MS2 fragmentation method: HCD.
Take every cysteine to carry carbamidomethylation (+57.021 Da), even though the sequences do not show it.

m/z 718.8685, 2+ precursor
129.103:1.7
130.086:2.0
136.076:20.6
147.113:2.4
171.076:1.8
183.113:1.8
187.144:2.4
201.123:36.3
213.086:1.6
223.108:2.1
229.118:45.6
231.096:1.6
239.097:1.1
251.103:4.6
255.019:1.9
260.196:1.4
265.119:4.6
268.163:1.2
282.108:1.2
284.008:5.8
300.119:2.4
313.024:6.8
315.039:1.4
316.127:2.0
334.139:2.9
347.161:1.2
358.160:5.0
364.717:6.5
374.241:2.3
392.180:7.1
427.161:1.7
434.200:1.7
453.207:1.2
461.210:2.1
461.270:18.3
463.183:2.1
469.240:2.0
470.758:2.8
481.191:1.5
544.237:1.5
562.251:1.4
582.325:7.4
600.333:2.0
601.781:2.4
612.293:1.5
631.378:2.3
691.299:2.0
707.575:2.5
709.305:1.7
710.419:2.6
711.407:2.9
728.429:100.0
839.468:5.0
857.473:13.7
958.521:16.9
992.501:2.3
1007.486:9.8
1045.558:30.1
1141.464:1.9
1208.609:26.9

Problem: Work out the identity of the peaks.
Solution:
| m/z | ion |
|---|---|
| 147.113 | y1 +K |
| 260.196 | y2 +I |
| 374.241 | y3 +N |
| 461.270 | y4 +S |
| 631.378 | y6 +GI |
| 728.429 | y7 +P |
| 364.717 | y7(2+) |
| 857.473 | y8 +E |
| 958.521 | y9 +T |
| 1045.558 | y10 +S |
| 1208.609 | y11 +Y |
| 229.118 | b2 +VE |
| 392.180 | b3 +Y |
| 709.305 | b6 +STE |
| 129.103 | y1-H2O |
| 130.086 | y1-NH3 |
| 710.419 | y7-H2O |
| 711.407 | y7-NH3 |
| 839.468 | y8-H2O |
| 470.758 | y9-H2O(2+) |
| 461.210 | b4-H2O |
| 562.251 | b5-H2O |
| 691.299 | b6-H2O |
| 201.123 | a2 |
| 213.086 | internal-TE-H2O |
| 223.108 | internal-YS-CO |
| 231.096 | internal-TE |
| 251.103 | internal-YS |
| 268.163 | internal-PGI |
| 469.240 | internal-PGISN |
| 481.191 | internal-EYST |
| 582.325 | internal-PGISNI |
| 136.076 | imm Y |

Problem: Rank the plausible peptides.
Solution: VEYSTEPGISNIK - high, 99%

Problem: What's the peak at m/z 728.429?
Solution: m/z 728.429 represents y7, namely the last 7 residues (PGISNIK), charge 1+.

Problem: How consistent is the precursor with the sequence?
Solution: We calculate m/z 718.8670, so the error is +2.1 ppm.